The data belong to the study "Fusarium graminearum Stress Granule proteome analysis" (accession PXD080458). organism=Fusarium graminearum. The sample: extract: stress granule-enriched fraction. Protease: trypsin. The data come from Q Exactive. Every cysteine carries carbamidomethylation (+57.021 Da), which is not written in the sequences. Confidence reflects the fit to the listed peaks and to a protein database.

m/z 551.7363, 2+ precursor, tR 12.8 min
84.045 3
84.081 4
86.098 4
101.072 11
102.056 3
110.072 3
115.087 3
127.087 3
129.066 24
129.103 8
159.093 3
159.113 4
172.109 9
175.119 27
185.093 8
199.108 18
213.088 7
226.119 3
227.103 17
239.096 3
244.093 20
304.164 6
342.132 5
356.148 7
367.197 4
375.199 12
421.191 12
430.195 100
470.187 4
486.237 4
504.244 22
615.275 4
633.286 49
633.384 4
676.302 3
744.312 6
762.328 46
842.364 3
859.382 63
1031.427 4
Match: AGDPEEEAER
Assignment confidence: almost certain, 99%
Mods: none
Calculated mass: 1101.4574 Da
Error: +0.5 ppm
Intensity explained: 89%
Backbone bonds with an ion: 9 of 9
Protein: Orotidine 5'-phosphate decarboxylase (FUG_LOCUS89422, A0A4E9DNQ8)
Location: 342-351
Ions assigned:
mz,ion
84.045,imm(E-H2O)
101.072,a2
102.056,imm(E)
129.066,b2
175.119,y1
185.093,DP-CO internal
199.108,PE-CO internal
213.088,DP internal
227.103,PE internal
244.093,b3
304.164,y2
342.132,DPE internal
356.148,PEE internal
375.199,y3
421.191,y7-H2O²⁺
430.195,y7²⁺
470.187,b5
486.237,y4-H2O
504.244,y4
615.275,y5-H2O
633.286,y5
744.312,y6-H2O
762.328,y6
859.382,y7
1031.427,y9